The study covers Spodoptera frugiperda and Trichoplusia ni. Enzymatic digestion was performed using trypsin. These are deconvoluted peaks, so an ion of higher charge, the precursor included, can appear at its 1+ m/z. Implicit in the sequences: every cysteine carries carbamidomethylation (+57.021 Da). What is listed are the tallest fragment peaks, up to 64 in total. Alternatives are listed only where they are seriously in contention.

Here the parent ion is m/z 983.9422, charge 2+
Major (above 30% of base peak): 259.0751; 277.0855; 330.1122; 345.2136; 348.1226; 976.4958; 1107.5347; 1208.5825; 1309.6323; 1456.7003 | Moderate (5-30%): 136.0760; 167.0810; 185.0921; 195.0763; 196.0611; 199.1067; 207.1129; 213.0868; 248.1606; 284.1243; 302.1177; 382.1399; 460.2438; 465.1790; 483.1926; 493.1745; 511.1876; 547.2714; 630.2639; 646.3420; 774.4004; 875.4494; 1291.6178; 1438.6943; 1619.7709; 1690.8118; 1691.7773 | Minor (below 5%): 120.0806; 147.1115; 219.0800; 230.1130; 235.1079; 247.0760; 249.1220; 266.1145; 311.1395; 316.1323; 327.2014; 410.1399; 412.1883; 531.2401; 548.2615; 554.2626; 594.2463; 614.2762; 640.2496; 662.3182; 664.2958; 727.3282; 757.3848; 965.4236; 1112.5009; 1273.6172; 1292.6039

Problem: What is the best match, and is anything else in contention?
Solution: EM(ox)AYFTTMTTQVSDPTK (confident)

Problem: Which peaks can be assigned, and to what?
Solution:
Imm-F: 120.0806
Imm-Y: 136.0760
y1: 147.1115
int PT: 199.1067
int AY-CO: 207.1129
b2-CH4SO: 213.0868
int M(ox)A: 219.0800
int TQ: 230.1130
int AY: 235.1079
y2: 248.1606
int FT: 249.1220
b2-H2O: 259.0751
b2: 277.0855
b3-CH4SO: 284.1243
int YF: 311.1395
y3-H2O: 327.2014
b3-H2O: 330.1122
y3: 345.2136
b3: 348.1226
int YFT: 412.1883
y4: 460.2438
a4: 483.1926
b4-H2O: 493.1745
b4: 511.1876
y5: 547.2714
b5-H2O: 640.2496
y6: 646.3420
y7: 774.4004
y8: 875.4494
y9: 976.4958
y10: 1107.5347
y11: 1208.5825
y12-H2O: 1291.6178
y12-NH3: 1292.6039
y12: 1309.6323
y13-H2O: 1438.6943
y13: 1456.7003
y14: 1619.7709
y15: 1690.8118

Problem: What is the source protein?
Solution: dihydrofolate reductase (LOC113504124, A0A7E5WNX6, Trichoplusia ni), residues 31 to 47.

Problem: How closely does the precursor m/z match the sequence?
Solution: Expected m/z 983.9423; deviation -0.1 ppm.